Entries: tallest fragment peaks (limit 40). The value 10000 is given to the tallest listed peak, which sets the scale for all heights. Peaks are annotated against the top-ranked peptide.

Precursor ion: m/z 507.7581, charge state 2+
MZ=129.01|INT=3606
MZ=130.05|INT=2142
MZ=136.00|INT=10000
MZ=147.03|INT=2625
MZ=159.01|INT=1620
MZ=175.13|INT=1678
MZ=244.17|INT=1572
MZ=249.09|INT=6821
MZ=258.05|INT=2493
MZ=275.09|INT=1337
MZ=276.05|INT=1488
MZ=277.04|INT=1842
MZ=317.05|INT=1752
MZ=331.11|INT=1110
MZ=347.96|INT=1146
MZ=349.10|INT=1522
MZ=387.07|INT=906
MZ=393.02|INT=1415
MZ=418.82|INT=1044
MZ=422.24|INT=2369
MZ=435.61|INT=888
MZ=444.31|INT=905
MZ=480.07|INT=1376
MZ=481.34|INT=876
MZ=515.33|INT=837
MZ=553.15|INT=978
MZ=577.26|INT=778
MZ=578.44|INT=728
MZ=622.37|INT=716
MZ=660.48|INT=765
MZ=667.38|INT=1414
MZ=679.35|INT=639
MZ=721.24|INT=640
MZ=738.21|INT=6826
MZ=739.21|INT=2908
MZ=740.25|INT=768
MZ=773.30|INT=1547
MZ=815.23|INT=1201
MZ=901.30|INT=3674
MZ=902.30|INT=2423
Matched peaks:
129.01 → y(1)-H2O
136.00 → imm. Y
147.03 → y(1)
249.09 → a(2)
258.05 → y(2)-NH3
275.09 → y(2)
277.04 → b(2)
347.96 → b(3)
422.24 → y(3)
553.15 → y(4)
667.38 → y(5)
721.24 → y(6)-NH3
738.21 → y(6)
739.21 → y(6) iso1
901.30 → y(7)
902.30 → y(7) iso1
Call: IYANMFQK
Certainty: 99%
Mods: none
Calculated monoisotopic mass: 1013.5004 Da
Precursor mass error: +1.2 ppm
Bond coverage: 7 of 7
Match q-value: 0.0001
Neutral mass: 1013.502 Da

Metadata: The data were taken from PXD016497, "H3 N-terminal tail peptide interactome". Taxonomy: Xenopus laevis. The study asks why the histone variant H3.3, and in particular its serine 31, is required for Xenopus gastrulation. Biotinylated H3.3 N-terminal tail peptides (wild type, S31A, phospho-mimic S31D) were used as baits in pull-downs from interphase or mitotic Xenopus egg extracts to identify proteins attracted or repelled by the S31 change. Conditions of this sample: material: egg extract; extract: biotinylated H3.3 N-terminal tail peptide pull-down, streptavidin beads. Digestion protease: trypsin. Which instrument and fragmentation? Orbitrap Fusion and HCD. Fragment tolerance: 0.5 m/z.